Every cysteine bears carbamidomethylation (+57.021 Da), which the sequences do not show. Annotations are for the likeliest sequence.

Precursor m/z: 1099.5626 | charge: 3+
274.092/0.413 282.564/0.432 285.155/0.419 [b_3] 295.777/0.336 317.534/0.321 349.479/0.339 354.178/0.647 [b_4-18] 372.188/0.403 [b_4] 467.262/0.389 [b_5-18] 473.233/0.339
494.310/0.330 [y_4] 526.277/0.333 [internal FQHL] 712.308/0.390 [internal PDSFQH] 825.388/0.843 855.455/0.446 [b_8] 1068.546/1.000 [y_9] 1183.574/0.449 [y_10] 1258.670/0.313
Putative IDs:
  [Carbamyl]-GLASLEQLYLHFNQIETLDPDSFQHLPK - uncertain, 40%

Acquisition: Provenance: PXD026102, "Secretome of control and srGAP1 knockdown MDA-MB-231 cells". Sample: Homo sapiens. Recorded for this sample: strain: MDA-MB-231; material: conditioned medium (secretome); health: breast cancer; time: 48 h conditioning. Digested with trypsin. Which instrument? Q Exactive HF.